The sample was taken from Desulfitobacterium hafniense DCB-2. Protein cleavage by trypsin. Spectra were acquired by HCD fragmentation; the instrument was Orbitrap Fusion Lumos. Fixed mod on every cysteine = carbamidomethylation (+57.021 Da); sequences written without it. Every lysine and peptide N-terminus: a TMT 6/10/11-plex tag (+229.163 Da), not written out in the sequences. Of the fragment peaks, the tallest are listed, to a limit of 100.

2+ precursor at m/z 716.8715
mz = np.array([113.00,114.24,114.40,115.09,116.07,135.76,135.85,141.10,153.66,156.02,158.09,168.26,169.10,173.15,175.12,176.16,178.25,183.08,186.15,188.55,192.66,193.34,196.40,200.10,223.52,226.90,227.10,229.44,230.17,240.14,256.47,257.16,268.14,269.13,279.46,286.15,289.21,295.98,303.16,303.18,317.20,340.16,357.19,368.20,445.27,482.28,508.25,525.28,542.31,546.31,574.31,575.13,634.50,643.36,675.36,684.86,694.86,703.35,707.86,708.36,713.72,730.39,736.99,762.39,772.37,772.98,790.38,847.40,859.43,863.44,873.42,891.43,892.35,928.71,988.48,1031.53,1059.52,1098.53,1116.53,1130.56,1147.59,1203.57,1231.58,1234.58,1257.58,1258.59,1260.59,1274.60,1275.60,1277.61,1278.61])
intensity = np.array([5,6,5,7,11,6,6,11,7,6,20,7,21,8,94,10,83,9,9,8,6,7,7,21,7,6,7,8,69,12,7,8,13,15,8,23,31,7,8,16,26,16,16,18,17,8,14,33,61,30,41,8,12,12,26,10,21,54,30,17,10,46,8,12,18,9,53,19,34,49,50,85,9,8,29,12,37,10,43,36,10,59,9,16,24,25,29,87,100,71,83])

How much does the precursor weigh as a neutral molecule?
Neutral mass = 2 × (m/z − 1.00728) = 1431.728 Da.

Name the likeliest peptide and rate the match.
- SQEESTPAAQR: 0.99

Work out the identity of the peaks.
y1 at 175.12, b6 at 891.43, whole tag at 230.17, y5 at 542.31, b4 at 703.35, b5 at 790.38, b6-H2O at 873.42, a6 at 863.44, y7 at 730.39, y10 at 1116.53, b3 at 574.31, b8 at 1059.52, b9 at 1130.56, y8 at 859.43, y5-NH3 at 525.28, a1 at 289.21, p-H2O++ at 707.86, a3 at 546.31, b7 at 988.48, a4 at 675.36, b1 at 317.20, y2-NH3 at 286.15, internal AQ at 200.10, internal PA at 169.10, y1-NH3 at 158.09, b5-H2O at 772.37, internal PAAQ at 368.20, b2 at 445.27, p-NH3++ at 708.36, y2 at 303.18, y3-NH3 at 357.19, a8 at 1031.53, internal PAA at 240.14, a5 at 762.39, y6 at 643.36, internal PA-CO at 141.10, y10-H2O at 1098.53

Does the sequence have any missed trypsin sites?
Missed sites: 0.

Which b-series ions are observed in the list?
b1, b2, b3, b4, b5, b6, b7, b8 and b9.

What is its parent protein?
Ribosomal protein uS12 methylthiotransferase RimO (rimO, Q24W37), residues 339 to 349.

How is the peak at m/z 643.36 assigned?
It is y6 at m/z 643.36: the last 6 residues (TPAAQR), charge 1+.